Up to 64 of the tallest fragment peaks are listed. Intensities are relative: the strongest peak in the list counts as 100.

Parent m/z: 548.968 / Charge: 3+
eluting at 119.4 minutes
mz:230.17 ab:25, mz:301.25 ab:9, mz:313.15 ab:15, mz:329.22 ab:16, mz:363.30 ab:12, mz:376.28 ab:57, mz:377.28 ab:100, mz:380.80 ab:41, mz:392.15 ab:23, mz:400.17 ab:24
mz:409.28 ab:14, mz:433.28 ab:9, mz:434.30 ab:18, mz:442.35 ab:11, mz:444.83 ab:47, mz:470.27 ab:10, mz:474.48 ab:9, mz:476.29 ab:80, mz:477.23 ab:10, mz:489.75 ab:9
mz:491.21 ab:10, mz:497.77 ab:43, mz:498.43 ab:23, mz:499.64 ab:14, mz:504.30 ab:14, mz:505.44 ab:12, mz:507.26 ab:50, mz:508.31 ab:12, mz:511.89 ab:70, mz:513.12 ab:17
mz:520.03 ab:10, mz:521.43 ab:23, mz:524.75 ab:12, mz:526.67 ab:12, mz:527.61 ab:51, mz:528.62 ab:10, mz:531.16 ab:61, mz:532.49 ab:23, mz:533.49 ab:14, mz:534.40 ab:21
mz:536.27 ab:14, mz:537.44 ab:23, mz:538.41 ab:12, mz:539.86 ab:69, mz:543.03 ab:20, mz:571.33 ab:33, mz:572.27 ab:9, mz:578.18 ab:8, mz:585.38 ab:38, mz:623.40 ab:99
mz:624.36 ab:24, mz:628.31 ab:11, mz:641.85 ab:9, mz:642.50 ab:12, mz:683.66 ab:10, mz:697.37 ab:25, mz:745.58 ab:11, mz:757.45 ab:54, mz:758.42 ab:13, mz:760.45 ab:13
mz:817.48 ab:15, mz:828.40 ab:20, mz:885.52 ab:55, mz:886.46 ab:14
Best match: [TMT6plex]-LVEGEAGHFLTSR (confidence 0.99)
Mods: a TMT 6/10/11-plex tag on the N-terminus
Calculated mass: 1643.8834 Da
Bonds covered: 9 of 12
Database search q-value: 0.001
Protein match: Stromal interaction molecule 1 (Stim1, A0A1B0GRA5)
Residues: 515-527
Precursor neutral mass: 1643.882 Da
Assigned peaks: y3+ (363.30); y4+ (476.29); y5+ (623.40); y6+ (760.45); y6++ (380.80); y7+ (817.48); y7++ (409.28); y8++ (444.83); b2+ (442.35); b3+ (571.33); b4+ (628.31); b5+ (757.45); b6+ (828.40); b7+ (885.52); b8++ (511.89); b9++ (585.38); b10++ (641.85); parent-H2O+++ (543.03); y4+ iso1 (477.23); b3+ iso1 (572.27); y5+ iso1 (624.36); b5+ iso1 (758.42); b7+ iso1 (886.46)

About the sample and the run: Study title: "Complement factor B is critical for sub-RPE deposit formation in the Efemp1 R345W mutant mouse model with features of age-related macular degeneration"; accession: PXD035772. Material from Mus musculus was analysed. Digest: trypsin. Fragmentation by CID; spectra measured on Orbitrap Fusion Lumos. Fragment masses are of low resolution, good to about 0.5 m/z.